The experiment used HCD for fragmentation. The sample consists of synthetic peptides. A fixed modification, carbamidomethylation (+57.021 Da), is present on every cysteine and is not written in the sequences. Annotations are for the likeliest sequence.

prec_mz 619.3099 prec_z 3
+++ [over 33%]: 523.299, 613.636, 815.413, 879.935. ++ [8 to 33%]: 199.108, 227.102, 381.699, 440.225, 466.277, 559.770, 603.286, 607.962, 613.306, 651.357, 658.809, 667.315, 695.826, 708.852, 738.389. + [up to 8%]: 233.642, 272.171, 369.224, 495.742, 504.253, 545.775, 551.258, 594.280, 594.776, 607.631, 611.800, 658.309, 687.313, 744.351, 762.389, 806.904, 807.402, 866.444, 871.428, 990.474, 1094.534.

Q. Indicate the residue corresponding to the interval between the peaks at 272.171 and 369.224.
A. The distance between the peaks is 97.053, which fits the residue mass of proline (P), 97.053.

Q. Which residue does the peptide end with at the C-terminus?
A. R = arginine.

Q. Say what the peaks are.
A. y2 at 272.171; y3 at 369.224; y4 at 466.277; y4++ at 233.642; y5 at 523.299; y6 at 651.357; y7 at 738.389; y8 at 866.444; y11 at 1094.534; y12++ at 611.800; y14++ at 708.852; y16++ at 815.413; y17++ at 879.935; b2 at 227.102; b4 at 440.225; b7 at 762.389; b7++ at 381.699; b10 at 990.474; b10++ at 495.742; b11++ at 559.770; b12++ at 603.286; b13++ at 667.315; b14++ at 695.826; b15++ at 744.351; y16-NH3++ at 806.904; y17-NH3++ at 871.428; b11-NH3++ at 551.258; b12-H2O++ at 594.280; b12-NH3++ at 594.776; b13-H2O++ at 658.309; b14-NH3++ at 687.313; a2 at 199.108; p-H2O+++ at 613.306; p-NH3+++ at 613.636; b13-H2O++ 13C at 658.809; y16-NH3++ 13C at 807.402

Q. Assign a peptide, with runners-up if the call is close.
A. {"PEGRPPQGGNQSQGPPPR": "99%"}

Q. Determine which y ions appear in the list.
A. y2, y3, y4, y5, y6, y7, y8, y11, y12, y14, y16 and y17.

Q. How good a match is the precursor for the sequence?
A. From the calculated m/z, 619.3101, an error of -0.3 ppm follows.